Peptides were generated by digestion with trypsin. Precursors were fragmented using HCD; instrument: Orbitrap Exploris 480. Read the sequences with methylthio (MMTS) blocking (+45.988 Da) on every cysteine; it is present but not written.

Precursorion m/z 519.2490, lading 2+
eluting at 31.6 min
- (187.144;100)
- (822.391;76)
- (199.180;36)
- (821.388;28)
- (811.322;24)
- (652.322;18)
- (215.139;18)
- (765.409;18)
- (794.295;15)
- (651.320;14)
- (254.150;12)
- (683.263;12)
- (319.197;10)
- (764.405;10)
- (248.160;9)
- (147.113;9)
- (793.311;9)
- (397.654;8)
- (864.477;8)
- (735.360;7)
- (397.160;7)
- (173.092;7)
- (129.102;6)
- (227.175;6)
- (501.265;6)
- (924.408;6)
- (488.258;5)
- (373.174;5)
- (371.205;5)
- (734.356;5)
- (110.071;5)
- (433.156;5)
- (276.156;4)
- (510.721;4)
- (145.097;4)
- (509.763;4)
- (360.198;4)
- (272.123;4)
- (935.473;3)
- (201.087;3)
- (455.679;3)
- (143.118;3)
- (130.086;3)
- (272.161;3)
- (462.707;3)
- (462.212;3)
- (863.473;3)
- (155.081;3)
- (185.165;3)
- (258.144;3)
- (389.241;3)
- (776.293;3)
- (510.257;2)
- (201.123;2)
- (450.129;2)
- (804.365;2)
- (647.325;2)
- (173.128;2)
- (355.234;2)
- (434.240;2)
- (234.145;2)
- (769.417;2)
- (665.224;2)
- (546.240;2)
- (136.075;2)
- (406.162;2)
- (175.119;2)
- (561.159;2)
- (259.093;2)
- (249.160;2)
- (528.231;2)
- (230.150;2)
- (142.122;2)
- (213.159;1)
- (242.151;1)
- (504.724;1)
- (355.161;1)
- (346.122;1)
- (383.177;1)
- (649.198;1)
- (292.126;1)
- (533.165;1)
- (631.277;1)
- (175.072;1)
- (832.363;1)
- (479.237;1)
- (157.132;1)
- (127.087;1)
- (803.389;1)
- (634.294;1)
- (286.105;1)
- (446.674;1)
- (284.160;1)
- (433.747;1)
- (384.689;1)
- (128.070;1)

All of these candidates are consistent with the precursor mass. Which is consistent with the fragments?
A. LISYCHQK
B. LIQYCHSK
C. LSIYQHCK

B, LIQYCHSK. Totals of matched b and y ions: 6 for A, 10 for B and 4 for C.

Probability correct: 0.99
Ions assigned:
m/z 199.180: a2
m/z 811.322: y6
m/z 794.295: y6-NH3
m/z 683.263: y5
m/z 147.113: y1
m/z 793.311: y6-H2O
m/z 397.654: y6-NH3++
m/z 397.160: y6-H2O++
m/z 129.102: y1-H2O
m/z 227.175: b2
m/z 501.265: b4-NH3
m/z 924.408: y7
m/z 371.205: y3
m/z 110.071: immonium H
m/z 130.086: y1-NH3
m/z 462.707: y7++
m/z 450.129: internal YCH
m/z 355.234: b3
m/z 234.145: y2
m/z 136.075: immonium Y
m/z 406.162: y6++
Likely interfering peptide: TLSSEELEK [z=2] - b2 215.139, y2 276.156, y3 389.241, y5 647.325, y6 734.356, y7 821.388